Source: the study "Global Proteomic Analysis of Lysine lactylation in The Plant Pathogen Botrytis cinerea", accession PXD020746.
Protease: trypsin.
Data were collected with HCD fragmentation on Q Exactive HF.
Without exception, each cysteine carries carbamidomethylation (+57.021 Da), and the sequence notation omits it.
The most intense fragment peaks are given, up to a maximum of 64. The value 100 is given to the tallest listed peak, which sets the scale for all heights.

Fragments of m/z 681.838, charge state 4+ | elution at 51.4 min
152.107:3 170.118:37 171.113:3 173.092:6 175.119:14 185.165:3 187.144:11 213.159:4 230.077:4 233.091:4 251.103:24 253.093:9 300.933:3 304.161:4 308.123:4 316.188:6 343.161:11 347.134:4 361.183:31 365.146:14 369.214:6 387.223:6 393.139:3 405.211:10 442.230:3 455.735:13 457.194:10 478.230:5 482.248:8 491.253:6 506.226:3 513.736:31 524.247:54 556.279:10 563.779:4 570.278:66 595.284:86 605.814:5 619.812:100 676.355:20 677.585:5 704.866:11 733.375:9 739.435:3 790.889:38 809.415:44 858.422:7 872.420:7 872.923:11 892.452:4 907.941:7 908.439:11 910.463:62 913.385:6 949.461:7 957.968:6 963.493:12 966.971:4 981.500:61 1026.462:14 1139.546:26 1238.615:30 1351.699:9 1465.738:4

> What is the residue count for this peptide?
Residue count: 23.

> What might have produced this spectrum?
HDYRPEDLIVIGGDYATK[hydroxyisobutyryl]AYGER (prob. 90%)

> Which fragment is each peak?
internal-IG at 171.113, internal-AT at 173.092, y1 at 175.119, internal-IV-CO at 185.165, internal-IV at 213.159, internal-GGD at 230.077, b2 at 253.093, y2 at 304.161, internal-TK[hydroxyisobutyryl] at 316.188, internal-IGGD at 343.161, y3 at 361.183, internal-ATK[hydroxyisobutyryl]-H2O at 369.214, internal-ATK[hydroxyisobutyryl] at 387.223, internal-GGDY at 393.139, y6++ at 405.211, y7++ at 455.735, b7++ at 457.194, y8-H2O++ at 482.248, y8++ at 491.253, b8++ at 513.736, y4 at 524.247, y9-H2O++ at 563.779, b9++ at 570.278, y5 at 595.284, b10++ at 619.812, b11++ at 676.355, precursor-NH3++++ at 677.585, b12++ at 704.866, b13++ at 733.375, b14++ at 790.889, y6 at 809.415, b15++ at 872.420, b15++ isotope at 872.923, y7-H2O at 892.452, b16++ at 907.941, b16++ isotope at 908.439, y7 at 910.463, b7 at 913.385, b17-H2O++ at 949.461, y8-H2O at 963.493, y8 at 981.500, b8 at 1026.462, b9 at 1139.546, b10 at 1238.615, b11 at 1351.699, b13 at 1465.738